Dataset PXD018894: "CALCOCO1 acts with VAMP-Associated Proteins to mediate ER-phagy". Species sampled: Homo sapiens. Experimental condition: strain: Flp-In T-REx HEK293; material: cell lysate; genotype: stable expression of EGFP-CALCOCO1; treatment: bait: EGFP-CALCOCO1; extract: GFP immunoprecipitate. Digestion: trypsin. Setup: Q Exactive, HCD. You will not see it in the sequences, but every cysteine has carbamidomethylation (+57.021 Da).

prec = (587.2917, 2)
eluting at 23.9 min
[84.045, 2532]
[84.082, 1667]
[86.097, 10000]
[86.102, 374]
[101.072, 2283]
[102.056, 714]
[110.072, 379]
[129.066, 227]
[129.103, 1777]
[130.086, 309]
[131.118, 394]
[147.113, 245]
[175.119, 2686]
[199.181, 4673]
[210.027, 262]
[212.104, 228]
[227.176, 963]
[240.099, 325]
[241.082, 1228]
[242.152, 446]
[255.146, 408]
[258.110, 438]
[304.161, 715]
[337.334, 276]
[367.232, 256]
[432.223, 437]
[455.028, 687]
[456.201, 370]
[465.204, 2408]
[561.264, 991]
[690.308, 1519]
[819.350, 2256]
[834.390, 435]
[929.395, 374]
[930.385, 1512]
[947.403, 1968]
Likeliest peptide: LLQEEEQER
Reliability: confident
PTMs: none
Formula: C48H80N14O20
Precursor error: +1.3 ppm
Share of listed intensity explained: 80%
Backbone bonds with an ion: 7 of 8
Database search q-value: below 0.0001
Precursor neutral mass: 1172.569 Da
Order not fixed by the main ion series: none
Peaks accounted for: {"86.097": "imm L/I", "199.181": "a2", "175.119": "y1", "84.045": "imm E-H2O", "465.204": "y7-H2O++", "101.072": "imm Q", "819.350": "y6", "947.403": "y7", "690.308": "y5", "930.385": "y7-NH3", "561.264": "y4", "227.176": "b2", "304.161": "y2", "102.056": "imm E", "242.152": "internal LQ", "258.110": "internal QE", "432.223": "y3", "929.395": "y7-H2O", "240.099": "internal QE-H2O"}